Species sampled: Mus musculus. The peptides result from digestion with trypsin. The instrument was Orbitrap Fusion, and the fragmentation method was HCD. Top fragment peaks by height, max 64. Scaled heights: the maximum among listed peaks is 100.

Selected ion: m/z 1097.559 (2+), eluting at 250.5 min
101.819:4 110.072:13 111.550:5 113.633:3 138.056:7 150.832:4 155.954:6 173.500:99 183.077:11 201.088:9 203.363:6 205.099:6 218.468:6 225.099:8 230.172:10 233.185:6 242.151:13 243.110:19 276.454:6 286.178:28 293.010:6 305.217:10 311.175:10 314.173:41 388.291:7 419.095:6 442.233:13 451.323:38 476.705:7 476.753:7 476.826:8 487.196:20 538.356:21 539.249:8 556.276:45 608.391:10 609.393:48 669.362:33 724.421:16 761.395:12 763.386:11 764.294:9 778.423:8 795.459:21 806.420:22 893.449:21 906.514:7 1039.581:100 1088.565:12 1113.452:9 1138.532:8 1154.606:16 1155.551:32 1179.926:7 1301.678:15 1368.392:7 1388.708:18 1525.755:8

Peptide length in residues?
A total of 17 residues.

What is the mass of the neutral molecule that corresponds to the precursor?
(m/z − 1.00728) × 2 = 2193.103 Da.

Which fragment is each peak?
451.323 y_1 +K[TMTpro]; 538.356 y_2 +S; 609.393 y_3 +A; 724.421 y_4 +D; 795.459 y_5 +A; 1039.581 y_7 +PF; 1154.606 y_8 +D; 1301.678 y_9 +F; 1388.708 y_10 +S; 763.386 y_11²⁺ +H; 201.088 b_2 +[Acetyl]-SA; 314.173 b_3 +I; 442.233 b_4 +Q; 556.276 b_5 +N; 669.362 b_6 +L; 806.420 b_7 +H; 893.449 b_8 +S; 1155.551 b_10 +FD; 183.077 b_2-H2O; 539.249 b_5-NH3; 1138.532 b_10-NH3; 286.178 a_3; 778.423 a_7; 1088.565 precursor-H2O²⁺; 225.099 int. HS; 242.151 int. IQ; 243.110 int. QN; 487.196 int. HSFD; 110.072 Imm-H; 305.217 cleaved tag

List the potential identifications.
[Acetyl]-SAIQNLHSFDPFADASK[TMTpro] - 99%